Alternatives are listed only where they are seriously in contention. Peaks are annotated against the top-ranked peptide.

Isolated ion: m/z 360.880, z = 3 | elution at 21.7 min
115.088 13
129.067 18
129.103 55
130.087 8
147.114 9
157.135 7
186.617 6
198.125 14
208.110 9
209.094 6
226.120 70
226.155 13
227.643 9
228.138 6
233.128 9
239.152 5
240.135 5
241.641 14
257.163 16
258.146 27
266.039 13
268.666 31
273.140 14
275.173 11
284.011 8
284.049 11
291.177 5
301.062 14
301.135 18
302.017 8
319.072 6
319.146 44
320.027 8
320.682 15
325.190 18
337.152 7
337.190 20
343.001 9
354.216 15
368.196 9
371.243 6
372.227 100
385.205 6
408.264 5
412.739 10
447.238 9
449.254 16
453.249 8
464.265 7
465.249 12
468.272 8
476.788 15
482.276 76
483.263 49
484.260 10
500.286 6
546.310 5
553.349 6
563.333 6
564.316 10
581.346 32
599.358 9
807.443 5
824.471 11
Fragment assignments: 129.07 b2, 129.10 y1-H2O, 130.09 y1-NH3, 147.11 y1, 186.62 y3^2, 198.13 int. PQ-CO, 226.12 int. PQ, 226.16 int. KP, 228.14 int. QV, 233.13 b5-NH3^2, 239.15 b3-H2O, 240.14 b3-NH3, 241.64 b5^2, 257.16 b3, 258.15 y2-NH3, 275.17 y2, 291.18 b6^2, 325.19 int. PQV, 337.19 b4-NH3, 354.22 b4, 372.23 y3, 412.74 y7^2, 453.25 int. PQVQ, 464.27 b5-H2O, 465.25 b5-NH3, 468.27 y8-NH3^2, 476.79 y8^2, 482.28 b5, 483.26 y4-NH3, 500.29 y4, 553.35 a6, 563.33 b6-H2O, 564.32 b6-NH3, 581.35 b6, 599.36 y5, 807.44 y7-NH3, 824.47 y7
Proposed sequence: GAKPQVQPQK
Estimated probability: 0.99
Modified residues: none
Formula: C47H81N15O14
Theoretical neutral mass: 1079.6087 Da
Cleavages seen: 8 of 9
Protein match: Ferrochelatase, mitochondrial (FECH, P22830)
Species: Homo sapiens

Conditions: The material is from Homo sapiens. Fragmentation: HCD.